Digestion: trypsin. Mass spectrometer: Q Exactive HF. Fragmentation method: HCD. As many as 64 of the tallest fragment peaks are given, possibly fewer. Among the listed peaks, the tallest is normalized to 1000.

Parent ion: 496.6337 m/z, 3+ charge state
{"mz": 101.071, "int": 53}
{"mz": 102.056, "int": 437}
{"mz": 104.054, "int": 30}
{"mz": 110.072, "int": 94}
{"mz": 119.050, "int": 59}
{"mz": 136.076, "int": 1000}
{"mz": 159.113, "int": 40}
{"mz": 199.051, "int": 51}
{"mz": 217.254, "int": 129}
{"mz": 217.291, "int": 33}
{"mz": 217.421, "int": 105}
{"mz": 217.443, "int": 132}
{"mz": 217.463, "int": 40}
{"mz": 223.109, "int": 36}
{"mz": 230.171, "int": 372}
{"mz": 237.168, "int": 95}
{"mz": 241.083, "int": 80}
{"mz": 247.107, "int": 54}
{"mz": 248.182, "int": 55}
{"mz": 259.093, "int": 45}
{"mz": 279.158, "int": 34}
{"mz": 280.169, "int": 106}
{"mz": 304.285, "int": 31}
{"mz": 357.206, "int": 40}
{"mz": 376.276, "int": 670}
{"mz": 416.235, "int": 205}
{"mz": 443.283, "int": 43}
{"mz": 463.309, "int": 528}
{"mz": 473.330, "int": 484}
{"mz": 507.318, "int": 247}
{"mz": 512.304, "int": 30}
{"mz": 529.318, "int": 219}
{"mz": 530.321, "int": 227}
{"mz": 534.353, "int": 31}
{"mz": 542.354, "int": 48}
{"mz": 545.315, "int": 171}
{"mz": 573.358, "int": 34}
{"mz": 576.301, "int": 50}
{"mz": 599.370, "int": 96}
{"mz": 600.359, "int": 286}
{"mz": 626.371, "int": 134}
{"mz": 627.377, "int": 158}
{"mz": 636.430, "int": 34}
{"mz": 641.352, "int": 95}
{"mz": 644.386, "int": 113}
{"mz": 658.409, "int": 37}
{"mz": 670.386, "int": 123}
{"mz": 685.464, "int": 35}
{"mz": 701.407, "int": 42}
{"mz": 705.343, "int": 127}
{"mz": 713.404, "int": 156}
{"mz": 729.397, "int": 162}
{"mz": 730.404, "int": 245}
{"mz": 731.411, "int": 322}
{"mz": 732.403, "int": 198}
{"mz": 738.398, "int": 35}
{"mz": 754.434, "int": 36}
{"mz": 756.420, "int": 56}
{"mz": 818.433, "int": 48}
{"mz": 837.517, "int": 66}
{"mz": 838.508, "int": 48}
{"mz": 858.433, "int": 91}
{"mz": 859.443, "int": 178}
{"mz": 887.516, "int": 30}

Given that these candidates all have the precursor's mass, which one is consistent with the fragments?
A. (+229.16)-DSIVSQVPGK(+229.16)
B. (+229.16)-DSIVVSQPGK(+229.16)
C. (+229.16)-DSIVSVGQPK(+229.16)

C, sequence (+229.16)-DSIVSVGQPK(+229.16). b and y ions matched in the spectrum: 4 for A, 4 for B and 8 for C.

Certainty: high
Assigned peaks:
* 101.071 = Imm-Q
* 230.171 = cleaved tag
* 237.168 = y2 2+
* 376.276 = y1
* 473.330 = y2
* 545.315 = b3
* 626.371 = b4-H2O
* 644.386 = b4
* 658.409 = y4
* 713.404 = b5-H2O
* 731.411 = b5
* 887.516 = b7
Probably co-isolated: (+229.16)-M(+15.99)AQELYMK(+229.16)/3 at m/z 496.61, with y2 507.318, b3 576.301, y3 670.386, b4 705.343, b5 818.433